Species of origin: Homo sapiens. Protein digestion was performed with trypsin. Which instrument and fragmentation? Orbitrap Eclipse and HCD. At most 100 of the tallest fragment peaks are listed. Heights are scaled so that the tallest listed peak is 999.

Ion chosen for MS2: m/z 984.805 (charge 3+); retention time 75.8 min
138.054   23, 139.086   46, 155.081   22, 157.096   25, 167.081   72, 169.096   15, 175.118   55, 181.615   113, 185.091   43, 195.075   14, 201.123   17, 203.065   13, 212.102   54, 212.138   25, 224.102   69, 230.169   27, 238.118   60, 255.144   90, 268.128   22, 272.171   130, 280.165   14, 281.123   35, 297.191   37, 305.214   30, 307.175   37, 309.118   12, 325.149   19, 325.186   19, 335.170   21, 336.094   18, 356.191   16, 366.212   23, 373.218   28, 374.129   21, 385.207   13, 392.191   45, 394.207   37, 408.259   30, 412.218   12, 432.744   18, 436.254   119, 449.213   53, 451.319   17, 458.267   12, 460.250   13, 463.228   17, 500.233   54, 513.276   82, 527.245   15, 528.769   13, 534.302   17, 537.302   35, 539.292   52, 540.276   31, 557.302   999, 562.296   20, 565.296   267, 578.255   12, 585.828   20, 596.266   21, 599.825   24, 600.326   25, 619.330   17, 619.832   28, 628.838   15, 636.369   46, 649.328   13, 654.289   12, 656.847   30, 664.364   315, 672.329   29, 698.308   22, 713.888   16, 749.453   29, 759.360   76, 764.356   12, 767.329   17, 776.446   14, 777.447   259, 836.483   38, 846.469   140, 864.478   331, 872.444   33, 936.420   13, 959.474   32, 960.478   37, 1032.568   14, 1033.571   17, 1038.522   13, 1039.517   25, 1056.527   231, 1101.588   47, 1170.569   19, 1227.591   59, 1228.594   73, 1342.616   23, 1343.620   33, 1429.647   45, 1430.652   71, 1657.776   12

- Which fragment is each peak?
  y1 175.118; y2 272.171; y3 373.218; y4 460.250; y5 557.302; y6 672.329; y7 759.360; y8 872.444; y9 959.474; y10 1056.527; y10 2+ 528.769; y11 1170.569; y12 1227.591; y13 1342.616; y14 1429.647; b1 436.254; b2 565.296; b3 664.364; b4 777.447; b5 864.478; b7 1032.568; y2-NH3 255.144; y3-NH3 356.191; y5-H2O 539.292; y5-NH3 540.276; y10-H2O 1038.522; b5-H2O 846.469; b8-H3PO4 1101.588; a1 408.259; a2 537.302; a3 636.369; a4 749.453; a5 836.483; int PG 155.081; int SP-CO 157.096; int SP-H2O 167.081; int PA 169.096; int SP 185.091; int LS 201.123; int SD 203.065; int NP 212.102; int PGGL 325.186; int PAS[Phospho] 336.094; int SDGN 374.129; int PSLS 385.207; int NPSL 412.218; int PSLSD 500.233; int PGGLSD 527.245; cleaved tag 305.214; y9 isotope 960.478; b7 isotope 1033.571; y12 isotope 1228.594; y13 isotope 1343.620; y14 isotope 1430.652

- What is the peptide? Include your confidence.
  1. [TMTpro]-MEVLSPAS[Phospho]PGGLSDGNPSLSDPSTPR 99%